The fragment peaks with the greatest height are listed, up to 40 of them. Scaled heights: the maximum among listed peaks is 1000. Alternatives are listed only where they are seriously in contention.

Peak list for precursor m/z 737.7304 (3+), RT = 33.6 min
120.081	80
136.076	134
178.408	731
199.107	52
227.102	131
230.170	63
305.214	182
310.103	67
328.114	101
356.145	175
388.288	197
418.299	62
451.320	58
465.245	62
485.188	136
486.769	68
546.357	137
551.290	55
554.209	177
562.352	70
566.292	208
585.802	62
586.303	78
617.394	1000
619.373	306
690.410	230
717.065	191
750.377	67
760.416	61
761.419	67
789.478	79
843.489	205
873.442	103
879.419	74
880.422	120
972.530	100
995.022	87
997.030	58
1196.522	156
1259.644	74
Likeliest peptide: [TMTpro]-LGAAPEEESAYVAGE[Dehydrated]K[TMTpro], probable
Elemental formula: C86[13C]14H157N19[15N]4O32
Monoisotopic mass: 2210.1716 Da
Mass error: -1.0 ppm
Matched intensity: 52%
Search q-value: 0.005
Taxon: Homo sapiens
Precursor neutral mass: 2210.169 Da
Stretches of unproven order: G2-A3, P5-E6, E8-A10
Ions assigned: y1 +K[TMTpro] 451.320, y2 +E[Dehydrated] 562.352, y3 +G 619.373, y4 +A 690.410, y5 +V 789.478, b1 +[TMTpro]-L 418.299, b3 +GA 546.357, b4 +A 617.394, b6 +PE 843.489, b7 +E 972.530, b10 +ESA 1259.644, internal PE-CO 199.107, internal PE 227.102, internal PEE 356.145, internal PEEE 485.188, imm(Y) 136.076, whole tag 305.214

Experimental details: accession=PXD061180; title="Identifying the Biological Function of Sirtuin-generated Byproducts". Material from Homo sapiens was analysed. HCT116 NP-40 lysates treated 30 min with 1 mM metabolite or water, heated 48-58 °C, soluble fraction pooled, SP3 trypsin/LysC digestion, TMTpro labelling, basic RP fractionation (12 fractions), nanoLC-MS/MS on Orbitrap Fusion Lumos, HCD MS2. Recorded for this sample: strain: HCT116; material: cell lysate; extract: soluble fraction after 48-58 °C heat gradient; multiplexed treatments: water control, O-acetyl-ADP-ribose, ADP-ribose, nicotinamide, NAD, AMP (1 mM each). Peptides were produced with trypsin as the protease. MS2 spectra: HCD, acquired on Orbitrap Fusion Lumos.